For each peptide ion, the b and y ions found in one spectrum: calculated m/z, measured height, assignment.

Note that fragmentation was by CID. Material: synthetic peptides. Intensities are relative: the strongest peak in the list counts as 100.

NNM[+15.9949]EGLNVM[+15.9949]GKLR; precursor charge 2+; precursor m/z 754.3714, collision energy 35
229.0931 9 b2
288.2030 30 y2
360.2153 9 y6++
376.1285 22 b3
416.2980 9 y3
473.3195 43 y4
505.1711 22 b4
562.1926 17 b5
566.8108 17 y10++
610.7736 9 b11++
620.3549 70 y5
640.3285 43 y11++
667.3156 4 b12++
675.2767 35 b6
697.3500 39 y12++
719.4233 43 y6
789.3196 13 b7
833.4662 57 y7
888.3880 13 b8
946.5502 17 y8
1003.5717 100 y9
1035.4233 9 b9
1132.6143 48 y10
1220.5398 9 b11
1279.6497 9 y11
1333.6239 26 b12

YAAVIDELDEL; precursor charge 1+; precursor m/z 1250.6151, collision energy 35
405.2133 2 b4
489.2555 2 y4
518.2973 5 b5
618.2981 2 y5
633.3243 7 b6
733.3250 6 y6
762.3668 29 b7
846.4091 10 y7
875.4509 33 b8
945.4775 7 y8
990.4778 45 b9
1016.5146 6 y9
1119.5204 100 b10

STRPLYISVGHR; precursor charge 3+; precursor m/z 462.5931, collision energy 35
156.5926 2 y2++
175.1190 7 y1
185.1033 2 y3++
234.6375 8 y4++
278.1661 20 b5++
312.1779 7 y2
334.6956 16 y6++
359.6978 17 b6++
369.1993 77 y3
416.2398 27 b7++
442.2408 3 b4
468.2677 18 y4
509.2900 7 b9++
521.2957 1 y9++
537.8007 7 b10++
555.2997 100 y5
599.3462 2 y10++
606.3302 5 b11++
649.8701 37 y11++
668.3839 9 y6
718.3882 58 b6
831.4471 18 y7
918.5043 7 b8

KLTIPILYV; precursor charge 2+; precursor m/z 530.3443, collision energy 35
242.1863 1 b2
277.1891 3 b5++
281.1496 49 y2
343.2340 3 b3
390.2731 5 b7++
394.2336 10 y3
456.3181 64 b4
471.8048 62 b8++
507.3177 6 y4
604.3705 67 y5
666.4549 18 b6
717.4545 4 y6
779.5389 100 b7
818.5022 2 y7
942.6023 27 b8

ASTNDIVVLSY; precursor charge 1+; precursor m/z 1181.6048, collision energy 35
489.1940 3 b5
580.3341 5 y5
602.2780 9 b6
693.4182 6 y6
701.3464 24 b7
800.4149 56 b8
808.4451 3 y7
913.4989 100 b9
922.4880 6 y8
1000.5309 74 b10
1023.5357 4 y9
1110.5677 3 y10

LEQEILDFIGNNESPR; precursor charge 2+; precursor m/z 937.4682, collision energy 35
272.1717 4 y2
359.2037 10 y3
371.1925 3 b3
488.2463 5 y4
500.2351 5 b4
602.2892 11 y5
613.3192 12 b5
716.3322 18 y6
726.4033 11 b6
773.3536 100 y7
816.4048 8 y14++
841.4302 12 b7
886.4377 27 y8
988.4986 24 b8
1033.5061 21 y9
1101.5826 52 b9
1148.5331 34 y10
1158.6041 12 b10
1261.6172 29 y11
1272.6471 6 b11
1374.7012 5 y12
1386.6899 4 b12
1503.7438 3 y13
1515.7325 12 b13
1602.7646 11 b14

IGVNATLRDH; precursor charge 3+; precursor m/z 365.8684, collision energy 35
171.1128 3 b2
413.7119 10 y7++
463.2462 27 y8++
491.7569 100 y9++
540.2889 1 y4
641.3365 1 y5

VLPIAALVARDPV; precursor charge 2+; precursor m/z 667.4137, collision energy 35
213.1598 2 b2
215.1390 11 y2
330.1660 15 y3
423.2966 1 b4
486.2671 25 y4
494.3337 3 b5
502.8344 2 b10++
557.3042 18 y5
560.3478 5 b11++
561.3375 100 y11++
565.3708 8 b6
608.8743 24 b12++
617.8795 5 y12++
656.3726 8 y6
678.4549 6 b7
769.4567 7 y7
777.5233 13 b8
840.4938 5 y8
848.5604 19 b9
911.5309 3 y9
1004.6615 36 b10
1119.6885 36 b11
1121.6677 12 y11